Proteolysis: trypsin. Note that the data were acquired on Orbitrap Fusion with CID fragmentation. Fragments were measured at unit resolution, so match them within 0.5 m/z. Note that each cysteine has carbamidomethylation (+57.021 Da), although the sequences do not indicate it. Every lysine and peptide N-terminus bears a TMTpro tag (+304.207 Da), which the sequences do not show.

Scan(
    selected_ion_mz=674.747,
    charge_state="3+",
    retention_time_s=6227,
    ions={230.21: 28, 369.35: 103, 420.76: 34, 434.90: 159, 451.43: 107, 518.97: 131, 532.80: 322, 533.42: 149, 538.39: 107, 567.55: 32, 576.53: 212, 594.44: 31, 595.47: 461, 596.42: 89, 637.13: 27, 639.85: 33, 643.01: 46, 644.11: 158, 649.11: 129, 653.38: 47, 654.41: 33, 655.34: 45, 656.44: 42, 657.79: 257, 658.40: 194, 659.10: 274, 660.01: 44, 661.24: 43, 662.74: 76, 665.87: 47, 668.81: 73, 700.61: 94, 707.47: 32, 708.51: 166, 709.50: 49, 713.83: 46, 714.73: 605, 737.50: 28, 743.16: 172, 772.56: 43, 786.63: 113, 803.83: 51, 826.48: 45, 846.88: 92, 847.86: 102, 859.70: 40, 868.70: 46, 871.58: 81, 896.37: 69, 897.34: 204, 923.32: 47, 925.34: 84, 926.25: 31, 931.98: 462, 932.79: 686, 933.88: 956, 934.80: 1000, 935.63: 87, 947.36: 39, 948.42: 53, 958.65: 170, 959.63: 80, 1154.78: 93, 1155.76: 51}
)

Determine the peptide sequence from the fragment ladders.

The precursor ion at m/z 674.747 carries charge 3+, so its neutral mass is 2021.219 Da.

Beginning at water plus a proton (19.018), read the y ions from the C-terminus:
y1 451.43: +432.41 = K(+304.21)
y2 538.39: +86.96 = S
y3 595.47: +57.08 = G
y4 708.51: +113.04 = L/I
y5 871.58: +163.07 = Y
y6 958.65: +87.07 = S
y8 1154.78: +196.13 = tentatively P + V, order unknown
Going from the last y ion to the whole peptide (MH+): 867.45 = tentatively K(+304.21) + M, after taking off the terminal +304.21, order unknown

Reading from the N-terminal end, the b series starts at a proton (1.007):
b1 737.50: +736.49 = K(+304.21) with the terminal +304.21
b2 868.70: +131.20 = M

That gives KM[gap 196.13]SYLGSK; these steps do not settle the rest. L is written for L/I.

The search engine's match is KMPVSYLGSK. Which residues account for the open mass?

196.13 Da is PV, whose residues add up to 196.121.
Its calculated mass is 2021.217 Da, and the precursor gives 2021.219.

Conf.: confident
Marked peaks: {"b1++": 369.35, "b2++": 434.90, "y1": 451.43, "b4++": 532.80, "y2": 538.39, "b5-H2O++": 567.55, "b5++": 576.53, "y3": 595.47, "y3 M+1": 596.42, "b6-H2O++": 649.11, "b6++": 657.79, "y4": 708.51, "b7++": 714.73, "b1": 737.50, "b8++": 743.16, "b9++": 786.63, "b2": 868.70, "y5": 871.58, "y6": 958.65, "y6 M+1": 959.63, "y8": 1154.78, "y8 M+1": 1155.76}